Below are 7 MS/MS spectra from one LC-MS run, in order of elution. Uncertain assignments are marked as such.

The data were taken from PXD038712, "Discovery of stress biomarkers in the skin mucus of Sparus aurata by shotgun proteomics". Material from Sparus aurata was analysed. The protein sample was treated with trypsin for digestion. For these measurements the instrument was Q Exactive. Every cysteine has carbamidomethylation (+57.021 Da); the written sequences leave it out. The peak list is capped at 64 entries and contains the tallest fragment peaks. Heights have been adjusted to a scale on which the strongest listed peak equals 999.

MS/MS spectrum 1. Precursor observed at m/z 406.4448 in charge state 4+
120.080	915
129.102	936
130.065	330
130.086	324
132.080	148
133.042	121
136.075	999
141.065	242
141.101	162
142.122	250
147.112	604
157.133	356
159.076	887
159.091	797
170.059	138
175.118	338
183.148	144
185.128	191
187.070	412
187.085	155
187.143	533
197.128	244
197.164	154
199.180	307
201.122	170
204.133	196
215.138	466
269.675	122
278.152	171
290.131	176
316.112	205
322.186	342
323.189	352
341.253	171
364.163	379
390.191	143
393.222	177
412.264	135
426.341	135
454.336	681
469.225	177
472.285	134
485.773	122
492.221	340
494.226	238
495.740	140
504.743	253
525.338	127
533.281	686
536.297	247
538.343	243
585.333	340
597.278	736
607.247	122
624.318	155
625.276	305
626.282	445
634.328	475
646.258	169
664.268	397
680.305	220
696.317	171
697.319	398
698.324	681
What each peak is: 129.102 is y1-H2O, 130.086 is y1-NH3, 147.112 is y1, 159.076 is a2, 159.091 is imm(W), 187.070 is b2, 316.112 is b3, 390.191 is y6 2+, 412.264 is y3, 469.225 is y8 2+, 495.740 is y9-H2O 2+, 504.743 is y9 2+
Peptide: DAELWASAHDDHKK [99%]
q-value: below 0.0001

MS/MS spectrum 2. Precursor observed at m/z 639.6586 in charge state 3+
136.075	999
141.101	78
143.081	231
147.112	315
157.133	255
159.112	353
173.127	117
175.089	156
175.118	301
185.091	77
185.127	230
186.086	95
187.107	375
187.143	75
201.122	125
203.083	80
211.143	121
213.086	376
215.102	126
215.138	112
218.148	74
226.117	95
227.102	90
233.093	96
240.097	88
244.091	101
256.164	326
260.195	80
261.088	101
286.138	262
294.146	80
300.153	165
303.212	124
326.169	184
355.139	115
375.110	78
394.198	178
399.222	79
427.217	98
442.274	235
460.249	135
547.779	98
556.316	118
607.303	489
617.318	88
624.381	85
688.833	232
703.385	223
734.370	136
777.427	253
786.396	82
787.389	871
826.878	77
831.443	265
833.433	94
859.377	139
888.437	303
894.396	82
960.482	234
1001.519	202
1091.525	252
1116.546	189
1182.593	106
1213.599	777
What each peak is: 136.075 is imm(Y), 143.081 is b2, 157.133 is internal AL-CO, 175.118 is y1, 185.091 is internal PD-CO, 185.127 is internal AL, 187.107 is internal DV-CO, 187.143 is internal LT-CO, 213.086 is internal PD, 215.102 is internal DV, 215.138 is internal LT, 227.102 is internal PE, 256.164 is b3, 286.138 is internal ADV, 300.153 is internal LAD, 303.212 is y2, 326.169 is internal PDL, 394.198 is y6 2+, 399.222 is internal LADV, 427.217 is internal PDLT, 607.303 is y10 2+, 688.833 is y11 2+, 787.389 is y6, 888.437 is y7, 1001.519 is y8, 1116.546 is y9, 1213.599 is y10
Peptide: AALADVYPDLTPEEEKR [99%]
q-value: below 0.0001

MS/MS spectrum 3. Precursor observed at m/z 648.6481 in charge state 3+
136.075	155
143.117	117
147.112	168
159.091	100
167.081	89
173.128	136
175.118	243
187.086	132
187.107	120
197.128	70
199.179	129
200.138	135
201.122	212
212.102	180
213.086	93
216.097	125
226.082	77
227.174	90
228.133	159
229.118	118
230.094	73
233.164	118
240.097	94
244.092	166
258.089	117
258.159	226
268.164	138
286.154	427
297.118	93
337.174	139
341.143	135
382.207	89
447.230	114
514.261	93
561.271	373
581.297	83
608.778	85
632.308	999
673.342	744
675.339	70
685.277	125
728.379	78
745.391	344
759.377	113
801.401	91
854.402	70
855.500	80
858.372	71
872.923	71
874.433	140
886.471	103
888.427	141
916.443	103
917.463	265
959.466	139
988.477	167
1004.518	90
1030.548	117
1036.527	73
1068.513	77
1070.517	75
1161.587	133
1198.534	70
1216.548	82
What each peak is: 175.118 is y1, 187.107 is b2, 268.164 is b3-H2O, 337.174 is y5 2+, 608.778 is y10 2+, 673.342 is y5, 728.379 is b7, 801.401 is y6, 888.427 is y7, 959.466 is y8, 1198.534 is y10-H2O, 1216.548 is y10
Peptide: VSVVDIDPCASQPCQLR [90%]
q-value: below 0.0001

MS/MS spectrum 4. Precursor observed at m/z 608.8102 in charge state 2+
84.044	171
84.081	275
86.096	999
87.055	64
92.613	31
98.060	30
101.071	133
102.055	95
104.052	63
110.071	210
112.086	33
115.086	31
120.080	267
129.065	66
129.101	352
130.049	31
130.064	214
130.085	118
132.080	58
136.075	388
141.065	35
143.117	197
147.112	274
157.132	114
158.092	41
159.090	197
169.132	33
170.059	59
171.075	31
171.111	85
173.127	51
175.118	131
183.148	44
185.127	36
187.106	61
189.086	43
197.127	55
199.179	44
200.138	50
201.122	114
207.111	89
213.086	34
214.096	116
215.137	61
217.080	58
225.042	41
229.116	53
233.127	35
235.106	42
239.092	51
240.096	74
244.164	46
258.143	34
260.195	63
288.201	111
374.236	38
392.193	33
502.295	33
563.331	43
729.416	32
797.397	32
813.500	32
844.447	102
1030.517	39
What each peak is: 84.044 is imm(Q-NH3), 84.081 is imm(K-NH3), 86.096 is imm(L/I), 87.055 is imm(N), 101.071 is imm(Q), 129.101 is y1-H2O, 130.085 is y1-NH3, 147.112 is y1, 159.090 is imm(W), 260.195 is y2, 374.236 is y3, 502.295 is y4, 729.416 is y6, 844.447 is y7, 1030.517 is y8
Peptide: WWDNLQNLK [99%]
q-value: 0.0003

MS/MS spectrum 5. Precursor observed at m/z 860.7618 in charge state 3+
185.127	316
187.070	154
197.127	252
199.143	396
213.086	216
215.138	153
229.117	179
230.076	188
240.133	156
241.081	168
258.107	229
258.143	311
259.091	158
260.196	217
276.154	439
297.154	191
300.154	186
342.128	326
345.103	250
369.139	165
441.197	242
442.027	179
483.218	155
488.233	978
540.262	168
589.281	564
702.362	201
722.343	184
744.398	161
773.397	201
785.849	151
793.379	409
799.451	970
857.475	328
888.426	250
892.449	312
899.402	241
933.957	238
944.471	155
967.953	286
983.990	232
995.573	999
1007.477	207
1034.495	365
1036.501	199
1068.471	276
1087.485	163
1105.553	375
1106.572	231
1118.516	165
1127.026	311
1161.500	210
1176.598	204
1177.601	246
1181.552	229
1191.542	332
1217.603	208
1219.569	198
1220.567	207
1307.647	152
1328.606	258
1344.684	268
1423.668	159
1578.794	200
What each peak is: 260.196 is y2, 799.451 is y7, 995.573 is y9, 1068.471 is b11-H2O, 1181.552 is b12-H2O, 1328.606 is b13
Peptide: ESVVFHADGGSLEEQPVPDEVVLK [60%] or other [40%]

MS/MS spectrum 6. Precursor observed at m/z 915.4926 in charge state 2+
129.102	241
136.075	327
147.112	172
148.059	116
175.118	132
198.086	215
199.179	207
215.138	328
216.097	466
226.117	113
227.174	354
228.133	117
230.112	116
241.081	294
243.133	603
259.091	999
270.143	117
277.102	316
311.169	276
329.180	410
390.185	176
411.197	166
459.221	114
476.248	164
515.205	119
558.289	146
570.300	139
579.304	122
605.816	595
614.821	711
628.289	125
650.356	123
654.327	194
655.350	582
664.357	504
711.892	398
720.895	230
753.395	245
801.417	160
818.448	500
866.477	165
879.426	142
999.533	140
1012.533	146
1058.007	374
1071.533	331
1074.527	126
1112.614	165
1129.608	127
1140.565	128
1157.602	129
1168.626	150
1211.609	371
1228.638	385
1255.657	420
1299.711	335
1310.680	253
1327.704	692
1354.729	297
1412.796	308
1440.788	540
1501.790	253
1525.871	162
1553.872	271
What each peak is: 148.059 is y1, 198.086 is b2-H2O, 199.179 is internal LL-CO, 215.138 is internal LE-CO, 216.097 is b2, 227.174 is internal LL, 243.133 is internal LE, 259.091 is y2-H2O, 277.102 is y2, 311.169 is b3-H2O, 329.180 is b3, 390.185 is y3, 411.197 is internal PGGGAA, 459.221 is b4-NH3, 476.248 is b4, 558.289 is b5-NH3, 570.300 is b12-H2O 2+, 579.304 is b12 2+, 605.816 is b13-H2O 2+, 614.821 is b13 2+, 655.350 is b14-H2O 2+, 664.357 is b14 2+, 711.892 is b15-H2O 2+, 720.895 is b15 2+, 801.417 is b7-NH3, 818.448 is b7, 1012.533 is y11, 1129.608 is a12, 1140.565 is b12-NH3, 1157.602 is b12, 1168.626 is y12, 1211.609 is b13-NH3, 1228.638 is b13, 1255.657 is y13, 1299.711 is a14, 1310.680 is b14-NH3, 1327.704 is b14, 1354.729 is y14, 1412.796 is a15, 1440.788 is b15, 1501.790 is y15, 1525.871 is a16, 1553.872 is b16
Peptide: QSLFVSRPGGGAAVLLEE [99%]
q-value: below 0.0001

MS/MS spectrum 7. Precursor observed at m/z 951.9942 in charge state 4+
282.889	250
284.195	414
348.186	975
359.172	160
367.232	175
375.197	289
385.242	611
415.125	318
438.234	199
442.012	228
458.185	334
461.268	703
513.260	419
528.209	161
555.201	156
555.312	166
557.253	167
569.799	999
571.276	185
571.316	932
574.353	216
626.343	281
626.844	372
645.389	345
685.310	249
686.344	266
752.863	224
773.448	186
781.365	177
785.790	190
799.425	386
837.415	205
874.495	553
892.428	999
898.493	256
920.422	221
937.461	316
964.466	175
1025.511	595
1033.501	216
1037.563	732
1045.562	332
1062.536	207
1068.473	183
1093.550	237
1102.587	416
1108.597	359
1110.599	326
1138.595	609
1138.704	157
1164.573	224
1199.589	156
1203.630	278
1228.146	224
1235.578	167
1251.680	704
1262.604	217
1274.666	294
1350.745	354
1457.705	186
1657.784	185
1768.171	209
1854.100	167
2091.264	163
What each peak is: 284.195 is internal IIG, 348.186 is y4, 458.185 is internal LNDD, 461.268 is y5, 513.260 is b9 2+, 569.799 is b10 2+, 574.353 is y6, 626.343 is b11 2+, 626.844 is b11 2+ iso1, 645.389 is y7, 773.448 is y8, 837.415 is b7-NH3, 874.495 is y9, 1025.511 is b9, 1037.563 is y10, 1108.597 is y11, 1110.599 is a10, 1138.595 is b10, 1251.680 is b11, 1350.745 is b12, 1657.784 is y16
Peptide: ILHSQQFGNILVLNDDINLAESDFAYTQAIIGSGK [90%]
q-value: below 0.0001